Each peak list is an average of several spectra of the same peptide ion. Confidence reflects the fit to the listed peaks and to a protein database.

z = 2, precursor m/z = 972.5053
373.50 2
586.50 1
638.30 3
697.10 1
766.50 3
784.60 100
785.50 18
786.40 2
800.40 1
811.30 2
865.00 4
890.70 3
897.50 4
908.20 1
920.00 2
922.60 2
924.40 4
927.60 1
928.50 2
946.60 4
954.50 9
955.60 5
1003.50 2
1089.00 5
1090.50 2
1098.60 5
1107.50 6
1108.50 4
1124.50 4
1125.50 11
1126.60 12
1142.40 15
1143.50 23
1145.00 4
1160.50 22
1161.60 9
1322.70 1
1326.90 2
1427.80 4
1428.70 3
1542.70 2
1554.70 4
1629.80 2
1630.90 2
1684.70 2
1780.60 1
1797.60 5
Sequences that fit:
- SQVSDTNNNSIPTNVLLK (0.99)
Mods: none | Formula: C81H138N24O31 | Protein: Vacuolar ATPase assembly integral membrane protein vma21 (vma21, C6Y4C8) | Protein positions: 5-22 | Organism: Schizosaccharomyces pombe | Order not shown by the fragments: S1-Q2, T6-N8, N9-S10, P12-L16, L17-K18
Fragment assignments:
y7 784.60
b11-NH3 1143.50
b11 1160.50
y7 isotope 785.50
b11-H2O 1142.40
b11 isotope 1161.60
y10 1098.60
y8 897.50
b15-NH3 1554.70
y16++ 865.00
y13 1427.80
y7-H2O 766.50
y13 isotope 1428.70
y14 1542.70
b16 1684.70
y15 1629.80
y17-H2O++ 920.00
y15 isotope 1630.90

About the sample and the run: Taxonomy: Schizosaccharomyces pombe. Precursor fragmentation: CID. Fragment m/z values are accurate only to about 0.5.